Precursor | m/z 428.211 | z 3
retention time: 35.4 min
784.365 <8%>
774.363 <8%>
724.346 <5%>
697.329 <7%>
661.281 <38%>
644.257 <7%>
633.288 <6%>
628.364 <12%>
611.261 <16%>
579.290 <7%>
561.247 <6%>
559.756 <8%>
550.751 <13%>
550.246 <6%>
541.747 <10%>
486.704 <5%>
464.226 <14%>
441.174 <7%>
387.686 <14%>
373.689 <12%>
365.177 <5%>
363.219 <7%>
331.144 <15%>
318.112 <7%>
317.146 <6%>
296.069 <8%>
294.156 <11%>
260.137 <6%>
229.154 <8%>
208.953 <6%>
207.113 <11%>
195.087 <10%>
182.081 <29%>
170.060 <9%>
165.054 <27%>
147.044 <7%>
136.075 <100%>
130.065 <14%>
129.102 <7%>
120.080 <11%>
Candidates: {"NTNHGHILVDY": "high, 90%"}
Mods: none; Matched intensity: 44%; Bonds covered: 3 of 10; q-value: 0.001; Neutral mass: 1281.611 Da
Ion assignments: 182.081: y1; 661.281: b6; 331.144: b6(2+); 774.363: b7; 387.686: b7(2+); 644.257: b6-NH3; 633.288: a6; 195.087: int(HG); 136.075: imm(Y)

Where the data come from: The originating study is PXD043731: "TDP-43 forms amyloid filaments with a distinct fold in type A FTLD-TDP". The sample was prepared from Homo sapiens. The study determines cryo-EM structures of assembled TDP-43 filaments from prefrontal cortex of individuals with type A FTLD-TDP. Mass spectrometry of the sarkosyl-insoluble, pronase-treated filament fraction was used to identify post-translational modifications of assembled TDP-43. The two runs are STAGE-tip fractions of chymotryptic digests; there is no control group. Sarkosyl-insoluble, pronase-treated TDP-43 filaments dissolved in HFIP, reduced, alkylated, chymotrypsin-digested, STAGE-tip fractionated; nanoLC C18 (HSS T3) on Orbitrap Eclipse, DDA HCD MS2. Protease used: chymotrypsin. Spectra from Orbitrap Eclipse, fragmentation method HCD.